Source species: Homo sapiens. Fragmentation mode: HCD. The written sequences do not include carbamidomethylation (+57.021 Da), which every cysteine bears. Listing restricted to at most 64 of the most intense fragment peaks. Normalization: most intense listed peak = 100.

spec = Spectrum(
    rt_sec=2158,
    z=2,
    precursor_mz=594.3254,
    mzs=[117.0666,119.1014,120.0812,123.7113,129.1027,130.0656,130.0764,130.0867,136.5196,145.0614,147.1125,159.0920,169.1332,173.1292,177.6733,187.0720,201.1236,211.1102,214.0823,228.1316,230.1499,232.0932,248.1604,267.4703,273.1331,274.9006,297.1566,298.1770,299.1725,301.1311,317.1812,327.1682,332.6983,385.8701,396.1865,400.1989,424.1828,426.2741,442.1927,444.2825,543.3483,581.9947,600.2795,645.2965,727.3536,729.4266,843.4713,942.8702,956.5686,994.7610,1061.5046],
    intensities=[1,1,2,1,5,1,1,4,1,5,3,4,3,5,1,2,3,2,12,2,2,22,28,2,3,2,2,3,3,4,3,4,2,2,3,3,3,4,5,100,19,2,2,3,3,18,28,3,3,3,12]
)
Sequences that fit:
1. SGSLNWVPVTK: almost certain
Mods: none
Elemental formula: C54H86N14O16
Monoisotopic mass: 1186.6346 Da
Mass error: +1.4 ppm
Cleavages seen: 8 of 10
Taxon: Homo sapiens
Explained peaks: a2 (117.0666), y1-H2O (129.1027), y1-NH3 (130.0867), b2 (145.0614), y1 (147.1125), imm W (159.0920), internal SL-CO (173.1292), internal SL (201.1236), b3-H2O (214.0823), y2-H2O (230.1499), b3 (232.0932), y2 (248.1604), internal NW-CO (273.1331), internal PVT (298.1770), internal NW (301.1311), b4-H2O (327.1682), internal NWV (400.1989), y4-H2O (426.2741), b5-NH3 (442.1927), y4 (444.2825), y5 (543.3483), b6 (645.2965), y6 (729.4266), y7 (843.4713), y8 (956.5686)